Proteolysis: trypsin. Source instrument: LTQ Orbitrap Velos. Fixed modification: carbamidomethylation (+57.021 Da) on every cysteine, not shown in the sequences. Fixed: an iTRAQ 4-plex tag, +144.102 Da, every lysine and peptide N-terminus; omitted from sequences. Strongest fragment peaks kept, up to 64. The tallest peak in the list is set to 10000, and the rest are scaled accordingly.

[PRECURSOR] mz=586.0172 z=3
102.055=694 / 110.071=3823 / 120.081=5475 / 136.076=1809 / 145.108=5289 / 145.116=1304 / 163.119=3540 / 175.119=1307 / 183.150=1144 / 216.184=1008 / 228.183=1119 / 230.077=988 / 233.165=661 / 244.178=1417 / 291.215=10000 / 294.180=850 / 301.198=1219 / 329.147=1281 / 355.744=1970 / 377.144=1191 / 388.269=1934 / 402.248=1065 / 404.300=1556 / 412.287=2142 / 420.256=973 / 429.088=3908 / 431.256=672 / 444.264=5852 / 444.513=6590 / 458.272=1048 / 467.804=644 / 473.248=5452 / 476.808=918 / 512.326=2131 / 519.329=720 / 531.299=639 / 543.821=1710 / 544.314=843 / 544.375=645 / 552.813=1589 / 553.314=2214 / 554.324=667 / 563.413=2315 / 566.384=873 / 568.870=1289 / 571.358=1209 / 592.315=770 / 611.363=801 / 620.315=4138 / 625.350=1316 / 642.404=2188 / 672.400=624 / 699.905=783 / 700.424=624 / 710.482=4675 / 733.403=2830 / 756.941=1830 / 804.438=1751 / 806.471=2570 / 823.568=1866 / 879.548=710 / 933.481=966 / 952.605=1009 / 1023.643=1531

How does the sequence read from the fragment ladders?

Given a precursor m/z of 586.0172 and a charge of 3+, the neutral mass equals 1755.030 Da.

Reading from the C-terminal end, the y series starts at water plus a proton (19.018):
y1 291.215: +272.197 = K(+144.10)
y2 563.413: +272.198 = K(+144.10)
y3 710.482: +147.069 = F
y4 823.568: +113.086 = L/I
y5 952.605: +129.037 = E
y6 1023.643: +71.038 = A
Remainder from the last y ion to MH+: 732.39 = residues not identified by this step

b fragments, read from the N-terminus, starting with one proton (1.007):
b1 244.178: +243.171 = V with the terminal +144.10
b3 473.248: +229.070 = a gap that could be D + N
b4 620.315: +147.067 = F
b5 733.403: +113.088 = L/I
b6 804.438: +71.035 = A
b7 933.481: +129.043 = E

These singly charged ions give only part of the sequence: V[229.070 Da]FLAELFKK. L = Leu or Ile.

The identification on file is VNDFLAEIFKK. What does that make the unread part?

ND accounts for the 229.070 gap (calc. 229.070).
The whole peptide comes to 1755.030 Da, against 1755.030 measured.

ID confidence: high, 99%
Peak annotations: 291.215 = y1, 563.413 = y2, 710.482 = y3, 355.744 = y3(2+), 823.568 = y4, 412.287 = y4(2+), 952.605 = y5, 476.808 = y5(2+), 1023.643 = y6, 512.326 = y6(2+), 568.870 = y7(2+), 642.404 = y8(2+), 756.941 = y10(2+), 244.178 = b1, 473.248 = b3, 620.315 = b4, 733.403 = b5, 804.438 = b6, 933.481 = b7, 467.804 = y5-H2O(2+), 216.184 = a1, 592.315 = a4, 230.077 = ND internal, 377.144 = NDF internal, 102.055 = immonium E, 120.081 = immonium F, 145.108 = cleaved tag